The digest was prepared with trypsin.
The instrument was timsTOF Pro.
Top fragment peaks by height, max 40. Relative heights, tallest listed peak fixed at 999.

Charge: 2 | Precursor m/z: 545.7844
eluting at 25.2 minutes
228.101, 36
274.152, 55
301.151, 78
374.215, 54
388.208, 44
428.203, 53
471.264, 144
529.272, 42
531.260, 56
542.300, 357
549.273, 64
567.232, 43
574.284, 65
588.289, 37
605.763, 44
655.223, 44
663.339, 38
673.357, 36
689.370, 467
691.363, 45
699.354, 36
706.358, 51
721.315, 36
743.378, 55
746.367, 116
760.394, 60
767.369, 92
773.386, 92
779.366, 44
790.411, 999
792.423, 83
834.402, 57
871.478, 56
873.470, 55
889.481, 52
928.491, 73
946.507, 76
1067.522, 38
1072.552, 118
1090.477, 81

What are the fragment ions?
471.264 = y4, 542.300 = y5 +A, 689.370 = y6 +F, 790.411 = y7 +T, 889.481 = y8 +V, 946.507 = y9 +G, 301.151 = b4, 549.273 = b6 +TF, 773.386 = y7-NH3, 871.478 = y8-H2O, 928.491 = y9-H2O, 531.260 = b6-H2O

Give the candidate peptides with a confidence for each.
{"SGGVTFAAQPR": "99%"}

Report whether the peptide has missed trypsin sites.
Count: 0.

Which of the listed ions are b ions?
b4 and b6.

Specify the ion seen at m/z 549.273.
What appears at m/z 549.273 is b6, namely the first 6 residues (SGGVTF), charge 1+.

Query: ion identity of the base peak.
Ion: y7. m/z: 790.411. Corresponds to the last 7 residues (TFAAQPR), charge 1+.